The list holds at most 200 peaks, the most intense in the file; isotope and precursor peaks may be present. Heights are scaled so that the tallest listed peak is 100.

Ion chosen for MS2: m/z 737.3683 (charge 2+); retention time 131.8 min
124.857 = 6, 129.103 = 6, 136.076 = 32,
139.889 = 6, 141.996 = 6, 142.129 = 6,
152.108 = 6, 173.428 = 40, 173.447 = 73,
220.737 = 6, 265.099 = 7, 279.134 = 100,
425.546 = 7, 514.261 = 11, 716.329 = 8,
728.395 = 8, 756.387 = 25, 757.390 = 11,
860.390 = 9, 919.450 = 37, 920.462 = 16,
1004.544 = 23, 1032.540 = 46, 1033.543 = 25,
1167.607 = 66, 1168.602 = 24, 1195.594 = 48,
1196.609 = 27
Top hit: RLEDLEYLYPY
Confidence: confident, 99%
Other contenders: -
Modified residues: none; Elemental formula: C70H100N14O21; Theoretical neutral mass: 1472.7187 Da; Precursor error: +2.2 ppm; Bond coverage: 5 of 10; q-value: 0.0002; From protein: Fibronectin type III domain-containing protein 8 (Fndc8, Q9D2H8); Residues the ladder does not order: R1-D4, L5-E6, P10-Y11
Explained peaks: 279.134 [y2]; 514.261 [b4]; 756.387 [b6]; 919.450 [b7]; 1032.540 [b8]; 1195.594 [b9]; 728.395 [a6]; 1004.544 [a8]; 1167.607 [a9]; 136.076 [immonium Y]; 757.390 [b6 isotope]; 1033.543 [b8 isotope]; 1168.602 [a9 isotope]

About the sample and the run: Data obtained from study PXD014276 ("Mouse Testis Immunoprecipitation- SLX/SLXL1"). Sample source (organism): Mus musculus. Sample details: material: testis lysate; treatment: SLX/SLXL1 antibody immunoprecipitation. The protease here was trypsin. MS/MS fragmentation: HCD.